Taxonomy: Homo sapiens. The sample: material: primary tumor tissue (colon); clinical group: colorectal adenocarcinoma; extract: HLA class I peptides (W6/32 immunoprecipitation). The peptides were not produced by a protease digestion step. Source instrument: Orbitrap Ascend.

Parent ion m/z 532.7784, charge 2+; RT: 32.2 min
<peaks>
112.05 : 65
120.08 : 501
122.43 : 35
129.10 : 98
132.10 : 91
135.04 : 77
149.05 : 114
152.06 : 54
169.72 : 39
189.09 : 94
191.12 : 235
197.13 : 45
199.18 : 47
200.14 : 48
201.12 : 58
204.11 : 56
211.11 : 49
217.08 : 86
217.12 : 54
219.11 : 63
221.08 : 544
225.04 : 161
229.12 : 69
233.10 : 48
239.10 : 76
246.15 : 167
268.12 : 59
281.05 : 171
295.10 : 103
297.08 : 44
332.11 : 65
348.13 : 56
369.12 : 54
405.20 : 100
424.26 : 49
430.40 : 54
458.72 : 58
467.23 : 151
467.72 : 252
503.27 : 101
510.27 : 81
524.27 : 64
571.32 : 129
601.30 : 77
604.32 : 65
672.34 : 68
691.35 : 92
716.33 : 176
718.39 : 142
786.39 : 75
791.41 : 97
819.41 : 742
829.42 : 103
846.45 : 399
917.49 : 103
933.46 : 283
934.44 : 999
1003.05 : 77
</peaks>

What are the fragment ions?
132.10 [y1]; 246.15 [y2]; 718.39 [y6]; 846.45 [y7]; 917.49 [y8]; 219.11 [b2]; 503.27 [b4]; 604.32 [b5]; 691.35 [b6]; 819.41 [b7]; 933.46 [b8]; 467.23 [b8^2+]; 229.12 [y2-17]; 829.42 [y7-17]; 458.72 [b8-17^2+]; 191.12 [a2]; 791.41 [a7]; 524.27 [p-17^2+]; 189.09 [internal TS]; 120.08 [immonium F]

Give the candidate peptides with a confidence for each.
FAQRTSQNL
Probability: 99%

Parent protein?
TOM1-like protein 1 (TOM1L1, O75674), residues 378 to 386.